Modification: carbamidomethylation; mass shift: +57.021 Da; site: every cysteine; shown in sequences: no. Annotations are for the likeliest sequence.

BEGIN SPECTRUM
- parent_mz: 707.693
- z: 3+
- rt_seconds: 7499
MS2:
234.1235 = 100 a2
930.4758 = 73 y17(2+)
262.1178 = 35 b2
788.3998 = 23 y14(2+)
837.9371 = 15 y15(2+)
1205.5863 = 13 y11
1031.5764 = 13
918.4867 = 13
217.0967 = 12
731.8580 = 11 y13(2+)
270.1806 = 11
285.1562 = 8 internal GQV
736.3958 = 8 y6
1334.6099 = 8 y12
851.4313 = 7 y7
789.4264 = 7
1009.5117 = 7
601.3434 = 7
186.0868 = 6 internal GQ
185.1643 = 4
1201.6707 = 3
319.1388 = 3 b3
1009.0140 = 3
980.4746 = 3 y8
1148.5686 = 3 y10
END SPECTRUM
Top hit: NFGQVLKEGPAEDFANKEK
How sure: 0.99
Close rivals: none in contention
Modified residues: none; Chemical formula: C94H145N25O31; Monoisotopic mass: 2120.0538 Da; Explained intensity: 80%; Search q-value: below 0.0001; Order taken from the database: N1-F2, P10-A11, F14-K19

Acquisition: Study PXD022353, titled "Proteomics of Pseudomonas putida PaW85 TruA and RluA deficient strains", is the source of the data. Organism(s): Pseudomonas putida KT2440. Sample details: strain: PaW85 (KT2440 isogenic); material: whole cells; genotype: truA deletion; medium: M9 glucose + casamino acids; time: mid-log phase. The peptides come from proteins digested with trypsin. The mass spectrometer used for acquisition was LTQ Orbitrap XL.